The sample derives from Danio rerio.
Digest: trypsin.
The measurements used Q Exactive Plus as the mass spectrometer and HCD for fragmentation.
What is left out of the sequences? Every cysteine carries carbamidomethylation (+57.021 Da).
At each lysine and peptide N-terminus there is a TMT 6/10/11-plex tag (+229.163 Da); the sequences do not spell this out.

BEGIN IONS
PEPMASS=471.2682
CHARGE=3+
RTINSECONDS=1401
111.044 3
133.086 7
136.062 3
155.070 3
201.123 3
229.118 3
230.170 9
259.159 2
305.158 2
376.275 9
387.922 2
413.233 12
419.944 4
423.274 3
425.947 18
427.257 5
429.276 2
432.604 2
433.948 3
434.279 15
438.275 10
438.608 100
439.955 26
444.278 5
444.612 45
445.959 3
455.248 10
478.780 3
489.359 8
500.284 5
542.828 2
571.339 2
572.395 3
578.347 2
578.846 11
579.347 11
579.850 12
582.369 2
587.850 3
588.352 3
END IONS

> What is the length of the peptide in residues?
It contains 7 residues.

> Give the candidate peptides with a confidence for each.
MRPQT(+79.97)LK
Conf.: very strong

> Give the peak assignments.
376.275 y1
489.359 y2
259.159 b2(2+)
572.395 y3-H3PO4
500.284 b2-NH3
413.233 b5-H3PO4(2+)
438.608 precursor-H3PO4(3+)
230.170 intact tag